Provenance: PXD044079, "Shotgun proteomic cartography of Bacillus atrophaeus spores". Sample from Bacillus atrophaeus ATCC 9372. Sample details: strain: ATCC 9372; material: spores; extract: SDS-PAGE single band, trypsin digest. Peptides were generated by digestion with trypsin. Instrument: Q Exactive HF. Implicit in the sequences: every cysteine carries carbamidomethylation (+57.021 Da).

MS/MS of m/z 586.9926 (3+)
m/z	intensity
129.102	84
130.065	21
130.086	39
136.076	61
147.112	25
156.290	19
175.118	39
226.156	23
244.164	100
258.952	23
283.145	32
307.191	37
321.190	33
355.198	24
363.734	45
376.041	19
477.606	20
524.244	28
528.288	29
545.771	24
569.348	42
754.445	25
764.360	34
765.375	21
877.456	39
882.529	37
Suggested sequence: KRNEILQLMM[+15.9949]IEPK - low / KRNEILQLM[+15.9949]MIEPK - low
The fragments leave the site open.
From protein: YurY (BATR1942_14270, A0ABN3ZCF9)
Taxon: Bacillus atrophaeus
Neutral mass: 1757.956 Da
Labelled peaks under the best match: 244.164 is y2, 129.102 is y1-18, 877.456 is y7, 130.086 is y1-17, 882.529 is b7, 764.360 is y6, 321.190 is b5^2, 528.288 is b4, 754.445 is b6, 147.112 is y1, 355.198 is y3-18, 226.156 is y2-18